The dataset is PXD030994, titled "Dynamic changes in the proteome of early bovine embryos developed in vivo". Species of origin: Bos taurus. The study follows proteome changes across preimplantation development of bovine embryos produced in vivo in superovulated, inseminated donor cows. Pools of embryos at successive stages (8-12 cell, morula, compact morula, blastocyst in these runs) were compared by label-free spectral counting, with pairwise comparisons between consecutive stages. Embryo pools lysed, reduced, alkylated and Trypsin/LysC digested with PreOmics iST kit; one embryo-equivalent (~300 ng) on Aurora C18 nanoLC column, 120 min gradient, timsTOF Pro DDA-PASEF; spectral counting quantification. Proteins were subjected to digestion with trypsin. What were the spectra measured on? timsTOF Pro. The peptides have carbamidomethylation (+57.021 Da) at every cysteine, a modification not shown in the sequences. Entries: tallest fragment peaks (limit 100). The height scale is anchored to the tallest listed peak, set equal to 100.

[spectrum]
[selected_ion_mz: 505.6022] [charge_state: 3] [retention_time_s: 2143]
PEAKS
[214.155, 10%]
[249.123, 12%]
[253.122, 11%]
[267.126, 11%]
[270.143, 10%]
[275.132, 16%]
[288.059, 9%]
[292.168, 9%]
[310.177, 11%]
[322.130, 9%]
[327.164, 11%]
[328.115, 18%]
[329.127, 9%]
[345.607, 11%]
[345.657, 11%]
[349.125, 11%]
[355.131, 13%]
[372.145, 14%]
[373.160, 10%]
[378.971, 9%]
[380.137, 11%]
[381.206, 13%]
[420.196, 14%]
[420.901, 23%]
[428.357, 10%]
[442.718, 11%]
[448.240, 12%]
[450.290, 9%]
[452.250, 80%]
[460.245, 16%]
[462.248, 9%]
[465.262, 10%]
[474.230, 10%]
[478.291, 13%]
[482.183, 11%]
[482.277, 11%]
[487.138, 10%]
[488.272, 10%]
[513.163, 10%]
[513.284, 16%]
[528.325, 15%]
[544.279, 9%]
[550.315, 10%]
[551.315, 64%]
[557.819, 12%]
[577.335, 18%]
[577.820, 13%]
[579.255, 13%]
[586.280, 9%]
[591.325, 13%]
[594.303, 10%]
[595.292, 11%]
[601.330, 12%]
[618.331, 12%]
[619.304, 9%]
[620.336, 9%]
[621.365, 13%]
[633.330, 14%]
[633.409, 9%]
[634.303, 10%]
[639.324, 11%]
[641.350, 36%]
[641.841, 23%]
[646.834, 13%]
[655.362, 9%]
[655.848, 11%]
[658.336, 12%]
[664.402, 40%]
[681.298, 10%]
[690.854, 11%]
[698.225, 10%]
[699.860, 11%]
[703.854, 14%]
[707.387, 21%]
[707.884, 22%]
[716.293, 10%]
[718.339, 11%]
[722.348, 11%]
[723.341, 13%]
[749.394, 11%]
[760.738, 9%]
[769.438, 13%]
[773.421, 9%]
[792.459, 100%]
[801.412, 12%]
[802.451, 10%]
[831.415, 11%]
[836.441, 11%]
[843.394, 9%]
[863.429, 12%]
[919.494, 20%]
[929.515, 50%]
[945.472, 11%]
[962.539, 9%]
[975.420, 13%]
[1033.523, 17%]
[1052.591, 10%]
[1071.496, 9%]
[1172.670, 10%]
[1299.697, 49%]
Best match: TNEQIHQLVAAYK, very strong
Theoretical neutral mass: 1513.7889 Da
Share of listed intensity explained: 36%
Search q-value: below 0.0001
Precursor neutral mass: 1513.785 Da
Stretches of unproven order: T1-N2, E3-I5, Y12-K13
Interpreted peaks:
mz,ion
792.459,y7
452.250,y4
551.315,y5
929.515,y8
1299.697,y11
664.402,y6
641.350,y11-H2O²⁺
641.841,y11-NH3²⁺
328.115,b3-NH3
513.284,y9-NH3²⁺
381.206,y3
723.341,b6
310.177,y2
474.230,b8-NH3²⁺
465.262,y8²⁺
594.303,b11-H2O²⁺
586.280,b5